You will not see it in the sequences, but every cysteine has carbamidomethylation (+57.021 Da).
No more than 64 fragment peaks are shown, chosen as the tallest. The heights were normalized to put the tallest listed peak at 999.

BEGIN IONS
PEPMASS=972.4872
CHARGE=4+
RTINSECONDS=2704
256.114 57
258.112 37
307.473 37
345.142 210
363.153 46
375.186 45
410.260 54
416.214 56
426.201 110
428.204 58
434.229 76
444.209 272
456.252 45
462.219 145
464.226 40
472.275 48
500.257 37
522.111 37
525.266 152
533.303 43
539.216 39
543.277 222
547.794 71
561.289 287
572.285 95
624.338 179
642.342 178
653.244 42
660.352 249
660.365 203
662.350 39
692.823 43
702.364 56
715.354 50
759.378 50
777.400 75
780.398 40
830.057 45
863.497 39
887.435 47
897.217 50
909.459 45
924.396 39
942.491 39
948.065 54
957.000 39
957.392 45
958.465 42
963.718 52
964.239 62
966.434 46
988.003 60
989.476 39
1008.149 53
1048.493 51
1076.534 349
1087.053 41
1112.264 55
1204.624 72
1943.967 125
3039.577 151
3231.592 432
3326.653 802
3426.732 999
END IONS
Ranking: {"SSTSVVVPIGSNEQHGPTGLLGTDWLCPEIIAHEASK": "good, 90%"}
Theoretical neutral mass: 3885.9207 Da
Mass error: -0.3 ppm
Matched intensity: 45%
Bonds covered: 9 of 36
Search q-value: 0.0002
Protein: Creatinine amidohydrolase family protein (CCNA_03693, A0A0H3CFN8)
Protein positions: 17-53
Protein's organism: Caulobacter vibrioides
Measured neutral mass: 3885.920 Da
Order taken from the database: S1-T3, P8-S11, N12-D24, W25-C27, P28-H33, E34-K37
Ions assigned:
3326.653	y31
1076.534	y30+++
561.289	b6
444.209	b5-H2O
660.352	b7
543.277	b6-H2O
345.142	b4-H2O
642.342	b7-H2O
462.219	b5
1943.967	precursor++
434.229	y4
777.400	y13++
1204.624	y34+++
547.794	y10++
416.214	y4-H2O
363.153	b4
375.186	internal-STSV
958.465	y26+++
258.112	b3-H2O

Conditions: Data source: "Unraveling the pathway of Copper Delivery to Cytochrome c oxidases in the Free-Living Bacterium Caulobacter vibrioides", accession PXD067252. The sample derives from Caulobacter vibrioides NA1000. Digested with trypsin. Tandem mass spectra were obtained on timsTOF Pro.